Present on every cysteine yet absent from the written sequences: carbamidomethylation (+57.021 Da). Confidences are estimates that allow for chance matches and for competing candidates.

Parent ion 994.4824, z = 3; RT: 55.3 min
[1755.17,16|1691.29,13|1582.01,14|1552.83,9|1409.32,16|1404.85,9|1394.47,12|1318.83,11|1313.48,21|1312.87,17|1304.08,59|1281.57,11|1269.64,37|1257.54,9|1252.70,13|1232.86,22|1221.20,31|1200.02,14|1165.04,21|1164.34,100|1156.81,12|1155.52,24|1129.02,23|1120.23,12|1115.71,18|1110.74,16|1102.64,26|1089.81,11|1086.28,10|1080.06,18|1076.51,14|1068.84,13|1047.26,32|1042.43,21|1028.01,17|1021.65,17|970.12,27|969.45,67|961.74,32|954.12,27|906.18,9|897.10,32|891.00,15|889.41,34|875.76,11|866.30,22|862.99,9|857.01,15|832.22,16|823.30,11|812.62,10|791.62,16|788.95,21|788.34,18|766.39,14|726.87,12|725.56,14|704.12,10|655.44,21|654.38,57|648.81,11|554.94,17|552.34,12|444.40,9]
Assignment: HKS(ph)DVEIPATVTAFSFEDDSAPLSPLK
ID confidence: probable
Other contenders: none
Formula: C130H202N31O47P
Calculated mass: 2980.4107 Da
Precursor error: +4.9 ppm
Bond coverage: 12 of 26
Species: Mus musculus
Residues the ladder does not order: H1-I7, P8-V11, T12-A13, D19-S20, P22-L23, P25-K27
Fragment ions:
444.40 y4
654.38 y6
725.56 y7
1042.43 y10
1318.83 y12
1552.83 y14
862.99 y16 2+
1047.26 y20 2+
889.41 b7
1257.54 b11
788.95 b14 2+
832.22 b15 2+
906.18 b16 2+
1028.01 b18 2+
1129.02 b20 2+
1269.64 b23 2+
1313.48 b24 2+
954.12 y18-H2O 2+
969.45 b8-NH3
857.01 b16-H3PO4 2+
897.10 b16-H2O 2+
1076.51 b19-H2O 2+
1080.06 b20-H3PO4 2+
1115.71 b21-H3PO4 2+
1155.52 b21-H2O 2+
1304.08 b24-H2O 2+
1409.32 b26-H2O 2+
812.62 y15 2+ or y8
1164.34 b21 2+ or b22-H3PO4 2+
961.74 precursor-H3PO4 3+
655.44 y6 iso1

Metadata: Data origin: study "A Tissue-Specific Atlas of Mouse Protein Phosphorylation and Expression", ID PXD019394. Organism: Mus musculus. Conditions of this sample: run type: fraction series; material: testis; extract: phosphopeptides, SCX-IMAC enrichment; fraction: 12. Digested with trypsin. Note that the data were acquired on LTQ Orbitrap with CID fragmentation. Fragments were measured at unit resolution, so match them within 0.5 m/z.